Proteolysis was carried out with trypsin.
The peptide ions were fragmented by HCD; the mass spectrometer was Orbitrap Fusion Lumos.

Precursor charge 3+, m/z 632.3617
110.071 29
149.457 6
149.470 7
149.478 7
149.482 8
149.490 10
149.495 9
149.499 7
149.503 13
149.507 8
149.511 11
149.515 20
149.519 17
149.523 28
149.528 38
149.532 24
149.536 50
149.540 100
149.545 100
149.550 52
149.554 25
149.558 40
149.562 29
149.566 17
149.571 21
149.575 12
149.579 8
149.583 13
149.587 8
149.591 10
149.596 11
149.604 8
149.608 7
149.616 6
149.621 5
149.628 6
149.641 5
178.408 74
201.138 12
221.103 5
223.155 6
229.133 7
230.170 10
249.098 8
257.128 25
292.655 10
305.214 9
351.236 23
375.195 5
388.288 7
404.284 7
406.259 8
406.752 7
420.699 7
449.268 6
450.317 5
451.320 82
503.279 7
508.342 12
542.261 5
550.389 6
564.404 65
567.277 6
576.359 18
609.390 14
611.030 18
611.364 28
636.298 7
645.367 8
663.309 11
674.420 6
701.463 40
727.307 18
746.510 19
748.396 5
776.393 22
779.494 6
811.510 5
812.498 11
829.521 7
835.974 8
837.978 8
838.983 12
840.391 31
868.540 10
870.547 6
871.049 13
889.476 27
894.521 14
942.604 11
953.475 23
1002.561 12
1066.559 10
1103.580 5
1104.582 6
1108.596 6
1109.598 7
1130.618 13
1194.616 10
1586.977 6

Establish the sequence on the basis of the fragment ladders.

The neutral mass calculated from the precursor m/z 632.3617 and charge 3+ is 1894.063 Da.

y series, C-terminal end first, starting from the mass of water plus a proton (19.018):
y1 451.320: +432.302 = K(+304.21)
y2 564.404: +113.084 = L/I
y3 701.463: +137.059 = H
y4 829.521: +128.058 = Q
y5 942.604: +113.083 = L/I
Spacing between the final y ion and MH+: 952.47 = a gap, not read here

b series, N-terminal residue first, counted from a proton (1.007):
b2 567.277: +566.270 = a gap, perhaps D + M(+15.99), or M + M, after taking off the terminal +304.21
b3 727.307: +160.030 = C(+57.02)
b4 840.391: +113.084 = L/I
b5 953.475: +113.084 = L/I
b6 1066.559: +113.084 = L/I
b7 1194.616: +128.057 = Q
From the last b ion up to MH+ less water: 682.44 = a gap, not read here

So far the sequence reads <gap 566.270>C(cam)LLLQHLK(tmtpro), with masses in place of the unread parts. Any L could be I.

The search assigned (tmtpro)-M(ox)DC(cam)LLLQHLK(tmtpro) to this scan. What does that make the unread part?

- (tmtpro)-M(ox)D: calculated 566.269, observed 566.270
Peptide mass: 1894.067 Da (calculated).

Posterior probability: 0.99
Peak assignments: 451.32 y1, 564.40 y2, 701.46 y3, 351.24 y3 2+, 829.52 y4, 942.60 y5, 567.28 b2, 727.31 b3, 840.39 b4, 953.48 b5, 1066.56 b6, 1194.62 b7, 811.51 y4-H2O, 812.50 y4-NH3, 406.75 y4-NH3 2+, 503.28 b2-CH4SO, 663.31 b3-CH4SO, 776.39 b4-CH4SO, 889.48 b5-CH4SO, 1002.56 b6-CH4SO, 1130.62 b7-CH4SO, 611.03 p-CH4SO 3+, 110.07 imm. H, 305.21 whole tag, 611.36 p-CH4SO 3+ isotope